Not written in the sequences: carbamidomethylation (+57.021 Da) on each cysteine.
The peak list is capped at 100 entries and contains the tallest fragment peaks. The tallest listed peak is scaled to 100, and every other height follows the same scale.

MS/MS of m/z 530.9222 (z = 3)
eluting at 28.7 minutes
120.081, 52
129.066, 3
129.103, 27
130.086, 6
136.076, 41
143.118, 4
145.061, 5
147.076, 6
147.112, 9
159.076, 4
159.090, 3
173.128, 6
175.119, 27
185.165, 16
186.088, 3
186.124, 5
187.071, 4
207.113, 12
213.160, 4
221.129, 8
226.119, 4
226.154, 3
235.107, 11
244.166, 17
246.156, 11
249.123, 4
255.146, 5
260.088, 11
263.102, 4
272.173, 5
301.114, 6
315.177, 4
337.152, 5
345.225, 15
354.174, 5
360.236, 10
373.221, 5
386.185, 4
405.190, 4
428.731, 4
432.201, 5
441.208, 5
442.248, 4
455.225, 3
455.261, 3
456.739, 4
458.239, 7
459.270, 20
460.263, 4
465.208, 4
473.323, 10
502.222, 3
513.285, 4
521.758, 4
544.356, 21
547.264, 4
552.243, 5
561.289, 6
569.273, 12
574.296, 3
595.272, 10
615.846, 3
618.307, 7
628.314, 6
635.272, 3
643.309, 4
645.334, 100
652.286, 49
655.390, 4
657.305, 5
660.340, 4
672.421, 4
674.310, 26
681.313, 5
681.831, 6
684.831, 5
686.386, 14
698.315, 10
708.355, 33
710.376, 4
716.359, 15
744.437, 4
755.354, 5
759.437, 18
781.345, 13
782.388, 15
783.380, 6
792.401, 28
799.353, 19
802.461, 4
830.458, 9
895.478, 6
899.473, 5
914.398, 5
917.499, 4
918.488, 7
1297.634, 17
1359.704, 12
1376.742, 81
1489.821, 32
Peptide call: (pyro)-QNKSQETFDANVAR
Chance of being right: 0.99
Modified residues: cyclisation to pyroglutamate on the N-terminus
Chemical formula: C66H103N21O25
Mass error: +0.9 ppm
Share of listed intensity explained: 32%
Cleavages seen: 10 of 13
Protein's organism: Candida albicans
Neutral mass: 1589.745 Da
Identified fragments:
y6 645.334
immonium F 120.081
y7 792.401
y1 175.119
y4 459.270
b7 799.353
y3 345.225
b7-H2O 781.345
b5 569.273
y2 246.156
b6 698.315
int(NKSQ) 458.239
int(DAN) 301.114
y6-NH3 628.314
b3 354.174
b4 441.208
b3-NH3 337.152
b5-NH3 552.243
y4-NH3 442.248
b8-NH3^2+ 465.208
y5-NH3 513.285
Another precursor seems to contribute: VIFRDQASQALGKR [z=3] - b2 213.160, y3 360.236, y4 473.323, y5 544.356, b7 830.458, y12 1376.742, y13 1489.821

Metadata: Species of origin: Candida albicans. Sample details: strain: T0; genotype: wild type; material: cells; medium: YPD; time: exponential phase (OD 1.0-1.5). Proteolysis was carried out with trypsin. Instrument of acquisition: Q Exactive.